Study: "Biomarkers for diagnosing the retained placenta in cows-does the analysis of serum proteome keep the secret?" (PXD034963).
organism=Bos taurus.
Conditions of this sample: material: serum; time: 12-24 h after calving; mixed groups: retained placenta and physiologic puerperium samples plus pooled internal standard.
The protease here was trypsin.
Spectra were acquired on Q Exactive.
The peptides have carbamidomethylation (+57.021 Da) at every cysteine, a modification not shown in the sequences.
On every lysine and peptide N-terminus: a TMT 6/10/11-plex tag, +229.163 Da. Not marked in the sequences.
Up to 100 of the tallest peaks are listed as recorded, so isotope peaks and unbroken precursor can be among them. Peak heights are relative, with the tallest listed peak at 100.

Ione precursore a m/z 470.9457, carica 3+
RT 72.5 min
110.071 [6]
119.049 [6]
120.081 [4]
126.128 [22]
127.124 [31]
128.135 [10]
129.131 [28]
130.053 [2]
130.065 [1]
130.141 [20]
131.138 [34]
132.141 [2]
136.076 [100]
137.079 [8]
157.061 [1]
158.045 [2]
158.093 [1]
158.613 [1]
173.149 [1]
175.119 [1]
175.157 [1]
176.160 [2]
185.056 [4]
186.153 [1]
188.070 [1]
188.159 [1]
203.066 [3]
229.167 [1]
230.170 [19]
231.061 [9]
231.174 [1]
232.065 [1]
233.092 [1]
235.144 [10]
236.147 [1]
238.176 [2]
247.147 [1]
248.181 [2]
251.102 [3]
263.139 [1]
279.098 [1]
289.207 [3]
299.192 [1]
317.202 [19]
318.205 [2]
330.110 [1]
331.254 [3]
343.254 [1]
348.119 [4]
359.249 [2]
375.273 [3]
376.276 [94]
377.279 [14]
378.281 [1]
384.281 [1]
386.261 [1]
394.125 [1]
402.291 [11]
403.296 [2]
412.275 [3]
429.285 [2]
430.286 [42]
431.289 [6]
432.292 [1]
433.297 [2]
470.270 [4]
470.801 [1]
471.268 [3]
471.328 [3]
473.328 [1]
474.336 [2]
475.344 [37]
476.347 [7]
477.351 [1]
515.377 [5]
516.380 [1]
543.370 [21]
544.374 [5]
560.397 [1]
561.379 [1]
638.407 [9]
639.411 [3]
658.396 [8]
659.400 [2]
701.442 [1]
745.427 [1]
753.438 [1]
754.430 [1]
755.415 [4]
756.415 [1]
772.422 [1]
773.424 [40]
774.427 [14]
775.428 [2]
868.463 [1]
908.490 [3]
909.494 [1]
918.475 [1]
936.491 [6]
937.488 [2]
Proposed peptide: SLIN(deam)DYVK
Reliability: very strong, 99%
Next best: none close
Modified residues: deamidation on N4; Molecular formula: C59[13C]8H109N11[15N]2O19; Mass error: -1.3 ppm; Matched intensity: 90%; Backbone bonds with an ion: 7 of 7; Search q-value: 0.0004; Measured neutral mass: 1409.815 Da; Residues the ladder does not order: none
Peak annotations: 126.128 = reporter | 127.124 = reporter | 128.135 = reporter | 129.131 = reporter | 130.141 = reporter | 131.138 = reporter | 132.141 = reporter+i | 136.076 = imm Y | 137.079 = imm Y+i | 203.066 = int(N(deam)D-CO) | 230.170 = intact tag | 231.061 = int(N(deam)D) | 231.174 = intact tag+i | 232.065 = int(N(deam)D)+i | 235.144 = int(YV-CO) | 236.147 = int(YV-CO)+i | 238.176 = y2²⁺ | 251.102 = int(DY-CO) | 263.139 = int(YV) | 279.098 = int(DY) | 289.207 = a1 | 317.202 = b1 | 318.205 = b1+i | 359.249 = y1-NH3 | 376.276 = y1 | 377.279 = y1+i | 378.281 = y1+2i | 394.125 = int(N(deam)DY) | 402.291 = a2 | 403.296 = a2+i | 412.275 = b2-H2O | 430.286 = b2 | 431.289 = b2+i | 432.292 = b2+2i | 475.344 = y2 | 476.347 = y2+i | 477.351 = y2+2i | 515.377 = a3 | 516.380 = a3+i | 543.370 = b3 | 544.374 = b3+i | 638.407 = y3 | 639.411 = y3+i | 658.396 = b4 | 659.400 = b4+i | 745.427 = a5 | 753.438 = y4 | 755.415 = b5-H2O | 756.415 = b5-H2O+i | 773.424 = b5 | 774.427 = b5+i | 775.428 = b5+2i | 868.463 = y5 | 908.490 = a6 | 909.494 = a6+i | 918.475 = b6-H2O | 936.491 = b6 | 937.488 = b6+i